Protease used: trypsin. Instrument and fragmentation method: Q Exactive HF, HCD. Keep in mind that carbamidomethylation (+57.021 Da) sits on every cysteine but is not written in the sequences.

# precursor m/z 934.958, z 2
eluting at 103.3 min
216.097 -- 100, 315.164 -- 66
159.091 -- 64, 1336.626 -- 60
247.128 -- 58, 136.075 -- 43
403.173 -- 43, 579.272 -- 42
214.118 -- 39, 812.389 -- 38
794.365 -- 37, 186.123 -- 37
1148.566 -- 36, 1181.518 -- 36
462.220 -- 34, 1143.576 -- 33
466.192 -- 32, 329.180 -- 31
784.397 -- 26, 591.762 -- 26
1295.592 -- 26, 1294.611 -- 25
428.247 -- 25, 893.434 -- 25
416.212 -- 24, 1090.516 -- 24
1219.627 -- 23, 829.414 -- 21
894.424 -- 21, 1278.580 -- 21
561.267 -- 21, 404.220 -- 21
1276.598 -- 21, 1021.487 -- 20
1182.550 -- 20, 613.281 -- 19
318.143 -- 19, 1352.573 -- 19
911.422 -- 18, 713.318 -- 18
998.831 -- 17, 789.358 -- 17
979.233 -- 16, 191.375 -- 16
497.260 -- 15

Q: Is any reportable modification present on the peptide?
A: The answer is no.

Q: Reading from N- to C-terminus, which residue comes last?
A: E, that is, glutamate.

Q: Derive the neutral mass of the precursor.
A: The m/z less the proton mass (1.00728), all multiplied by 2, is 1867.901 Da.

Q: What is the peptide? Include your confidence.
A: YSSQLSQVQCLITNVE
ID confidence: firm

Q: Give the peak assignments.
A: immonium Y = 136.075, y2 = 247.128, internal-SQV = 315.164, internal-SQL = 329.180, internal-SSQL = 416.212, internal-LSQV = 428.247, y4 = 462.220, b4 = 466.192, b5-H2O = 561.267, b5 = 579.272, b7 = 794.365, b8 = 893.434, b9 = 1021.487, b10 = 1181.518, b11-H2O = 1276.598, b11 = 1294.611